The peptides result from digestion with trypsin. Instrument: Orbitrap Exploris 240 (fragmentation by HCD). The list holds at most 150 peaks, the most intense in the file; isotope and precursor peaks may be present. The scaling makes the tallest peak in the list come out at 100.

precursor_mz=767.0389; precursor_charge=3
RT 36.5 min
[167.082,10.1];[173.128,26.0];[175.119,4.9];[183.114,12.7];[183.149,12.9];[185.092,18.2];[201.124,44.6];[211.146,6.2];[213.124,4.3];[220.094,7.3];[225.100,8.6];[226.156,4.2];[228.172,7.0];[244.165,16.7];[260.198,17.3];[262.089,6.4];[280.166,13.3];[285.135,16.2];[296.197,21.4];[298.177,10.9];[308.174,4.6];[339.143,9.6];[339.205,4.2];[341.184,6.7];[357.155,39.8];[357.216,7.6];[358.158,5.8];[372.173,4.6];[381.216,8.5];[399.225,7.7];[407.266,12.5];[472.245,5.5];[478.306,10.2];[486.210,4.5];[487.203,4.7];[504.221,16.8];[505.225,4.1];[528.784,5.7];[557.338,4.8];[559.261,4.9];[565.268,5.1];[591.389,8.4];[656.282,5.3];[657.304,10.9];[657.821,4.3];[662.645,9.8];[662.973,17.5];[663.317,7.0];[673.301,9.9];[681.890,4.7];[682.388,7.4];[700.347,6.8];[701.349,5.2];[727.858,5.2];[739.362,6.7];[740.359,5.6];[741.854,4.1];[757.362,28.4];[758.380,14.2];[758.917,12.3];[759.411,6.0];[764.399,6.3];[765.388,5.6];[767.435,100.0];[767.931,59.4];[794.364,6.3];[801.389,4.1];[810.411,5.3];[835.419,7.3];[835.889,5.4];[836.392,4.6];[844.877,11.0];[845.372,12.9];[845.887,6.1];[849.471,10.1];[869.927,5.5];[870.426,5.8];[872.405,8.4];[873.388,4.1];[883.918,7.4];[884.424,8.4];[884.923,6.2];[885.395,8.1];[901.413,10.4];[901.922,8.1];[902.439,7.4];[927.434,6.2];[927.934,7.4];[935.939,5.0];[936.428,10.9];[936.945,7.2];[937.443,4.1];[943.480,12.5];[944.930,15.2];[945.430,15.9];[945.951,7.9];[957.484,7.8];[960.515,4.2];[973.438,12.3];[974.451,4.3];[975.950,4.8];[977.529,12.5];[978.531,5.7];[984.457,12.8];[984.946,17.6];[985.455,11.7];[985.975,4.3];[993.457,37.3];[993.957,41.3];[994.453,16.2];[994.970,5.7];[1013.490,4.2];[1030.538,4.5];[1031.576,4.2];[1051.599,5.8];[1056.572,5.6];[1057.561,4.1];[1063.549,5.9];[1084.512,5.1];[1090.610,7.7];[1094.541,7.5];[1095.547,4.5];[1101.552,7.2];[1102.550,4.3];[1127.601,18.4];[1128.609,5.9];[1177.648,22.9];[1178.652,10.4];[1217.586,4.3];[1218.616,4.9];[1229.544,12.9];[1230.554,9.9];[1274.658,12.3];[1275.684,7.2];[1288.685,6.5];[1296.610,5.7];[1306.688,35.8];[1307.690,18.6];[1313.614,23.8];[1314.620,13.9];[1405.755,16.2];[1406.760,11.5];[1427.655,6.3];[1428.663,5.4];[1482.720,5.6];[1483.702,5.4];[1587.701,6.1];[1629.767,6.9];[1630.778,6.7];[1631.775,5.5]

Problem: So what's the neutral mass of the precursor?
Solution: 2298.095 Da, where the mass equals 3 times (m/z − 1.00728).

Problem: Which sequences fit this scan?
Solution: {"LSIPSLTC(cam)NPDKTDGPVFHSN": 0.99}

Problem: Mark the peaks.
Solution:
  173.128 a2
  183.114 b2-H2O
  201.124 b2
  220.094 y2
  280.166 int(SIP-H2O)
  296.197 b3-H2O
  298.177 int(SIP)
  339.143 y3-H2O
  341.184 int(PDK)
  357.155 y3
  358.158 y3 13C
  399.225 int(PSLT)
  486.210 y4-H2O
  487.203 y4-NH3
  504.221 y4
  505.225 y4 13C
  657.304 y12^2
  662.645 y18^3
  662.973 y18^3 13C
  673.301 int(PSLTC(cam)N)
  700.347 y6
  701.349 y6 13C
  739.362 y7-H2O
  757.362 y7
  844.877 y15^2
  845.372 y15^2 13C
  872.405 y8
  901.413 y16^2
  901.922 y16^2 13C
  935.939 y17-H2O^2
  936.428 y17-NH3^2
  944.930 y17^2
  945.430 y17^2 13C
  973.438 y9
  984.457 y18-H2O^2
  984.946 y18-NH3^2
  985.455 y18-NH3^2 13C
  993.457 y18^2
  993.957 y18^2 13C
  994.453 y18^2 13C2
  1084.512 y10-NH3
  1101.552 y10
  1102.550 y10 13C
  1296.610 y12-NH3
  1313.614 y12
  1314.620 y12 13C
  1427.655 y13
  1428.663 y13 13C
  1587.701 y14